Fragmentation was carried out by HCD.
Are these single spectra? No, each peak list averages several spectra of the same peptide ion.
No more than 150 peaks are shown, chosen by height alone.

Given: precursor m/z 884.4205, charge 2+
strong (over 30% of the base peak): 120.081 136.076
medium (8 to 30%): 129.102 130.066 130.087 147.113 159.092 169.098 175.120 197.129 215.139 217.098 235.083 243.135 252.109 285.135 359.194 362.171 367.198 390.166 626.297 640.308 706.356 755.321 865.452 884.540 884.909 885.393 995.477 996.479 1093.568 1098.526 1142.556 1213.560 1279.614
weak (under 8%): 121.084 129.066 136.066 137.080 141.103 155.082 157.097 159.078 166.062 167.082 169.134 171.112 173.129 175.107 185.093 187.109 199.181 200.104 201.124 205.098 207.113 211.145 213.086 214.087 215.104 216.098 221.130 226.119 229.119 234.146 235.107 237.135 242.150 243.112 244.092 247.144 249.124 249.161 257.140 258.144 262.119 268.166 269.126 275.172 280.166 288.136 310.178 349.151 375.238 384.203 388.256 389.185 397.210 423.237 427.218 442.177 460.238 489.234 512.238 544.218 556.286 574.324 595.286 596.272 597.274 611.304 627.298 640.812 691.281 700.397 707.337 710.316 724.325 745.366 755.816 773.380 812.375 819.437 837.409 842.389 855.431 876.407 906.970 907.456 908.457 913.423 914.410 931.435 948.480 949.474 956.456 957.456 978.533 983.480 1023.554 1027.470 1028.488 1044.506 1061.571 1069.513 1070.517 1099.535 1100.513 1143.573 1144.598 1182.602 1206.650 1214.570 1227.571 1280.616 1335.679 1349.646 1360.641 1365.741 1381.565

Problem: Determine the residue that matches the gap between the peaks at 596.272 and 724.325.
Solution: Measured gap 128.053 versus residue mass 128.059: a match to glutamine (Q).

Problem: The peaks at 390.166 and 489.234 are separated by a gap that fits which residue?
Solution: The observed gap, 99.068, agrees with the residue mass of valine (V), 99.068.

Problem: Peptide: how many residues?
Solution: A total of 15 residues.

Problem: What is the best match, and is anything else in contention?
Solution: [Formyl]-DVFVHFSAIQNDGYK
Chance of being right: 99%
Close rivals: n/a

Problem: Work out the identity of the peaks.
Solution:
m/z 120.081: imm(F)
m/z 121.084: imm(F) M+1
m/z 129.102: y1-H2O
m/z 130.087: y1-NH3
m/z 136.076: imm(Y)
m/z 137.080: imm(Y) M+1
m/z 147.113: y1
m/z 215.104: a2
m/z 310.178: y2
m/z 362.171: a3
m/z 367.198: y3
m/z 384.203: int FVH
m/z 390.166: b3
m/z 489.234: b4
m/z 596.272: y5
m/z 597.274: y5 M+1
m/z 626.297: b5
m/z 627.298: b5 M+1
m/z 640.308: y11^2+
m/z 640.812: y11^2+ M+1
m/z 724.325: y6
m/z 745.366: a6
m/z 773.380: b6
m/z 837.409: y7
m/z 842.389: b7-H2O
m/z 908.457: y8
m/z 913.423: b8-H2O
m/z 931.435: b8
m/z 995.477: y9
m/z 996.479: y9 M+1
m/z 1044.506: b9
m/z 1142.556: y10
m/z 1143.573: y10 M+1
m/z 1279.614: y11
m/z 1280.616: y11 M+1
m/z 1360.641: y12-H2O

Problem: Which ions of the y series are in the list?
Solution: y1, y2, y3, y5, y6, y7, y8, y9, y10 and y11.

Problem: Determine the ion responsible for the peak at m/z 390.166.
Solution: m/z 390.166 is identified as b3, representing the first 3 residues (DVF), charge 1+.